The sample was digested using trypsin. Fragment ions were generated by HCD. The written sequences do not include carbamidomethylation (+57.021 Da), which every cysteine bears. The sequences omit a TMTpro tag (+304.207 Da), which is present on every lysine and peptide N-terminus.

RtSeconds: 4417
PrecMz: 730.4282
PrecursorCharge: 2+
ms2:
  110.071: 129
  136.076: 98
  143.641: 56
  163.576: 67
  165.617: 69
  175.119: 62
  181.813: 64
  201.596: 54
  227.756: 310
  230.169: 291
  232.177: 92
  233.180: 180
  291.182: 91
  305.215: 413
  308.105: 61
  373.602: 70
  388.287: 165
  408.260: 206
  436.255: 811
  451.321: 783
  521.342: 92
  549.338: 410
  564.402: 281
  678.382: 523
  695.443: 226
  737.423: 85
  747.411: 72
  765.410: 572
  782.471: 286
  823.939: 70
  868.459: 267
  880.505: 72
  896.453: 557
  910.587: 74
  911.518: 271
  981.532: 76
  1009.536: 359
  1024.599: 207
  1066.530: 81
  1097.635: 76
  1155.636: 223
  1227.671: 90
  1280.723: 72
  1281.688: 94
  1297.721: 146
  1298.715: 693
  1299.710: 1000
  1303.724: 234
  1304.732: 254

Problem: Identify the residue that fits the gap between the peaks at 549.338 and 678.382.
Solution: The spacing of 129.044 matches glutamate (E), whose residue mass is 129.043.

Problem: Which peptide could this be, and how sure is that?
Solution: MLEAM[Oxidation]IK, 0.98

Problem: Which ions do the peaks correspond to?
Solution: 305.215 whole tag, 408.260 a(1), 436.255 b(1), 451.321 y(1), 521.342 a(2), 549.338 b(2), 564.402 y(2), 678.382 b(3), 782.471 y(4), 868.459 a(5), 896.453 b(5), 911.518 y(5), 1009.536 b(6), 1024.599 y(6)

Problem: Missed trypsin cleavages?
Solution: None were missed.

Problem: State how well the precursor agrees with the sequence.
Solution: The m/z calculates to 730.4290, so the error is -1.2 ppm.

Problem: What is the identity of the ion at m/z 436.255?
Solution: The signal at m/z 436.255 corresponds to b(1), namely the first residue (M), charge 1+.

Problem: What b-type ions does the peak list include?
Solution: b1, b2, b3, b5 and b6.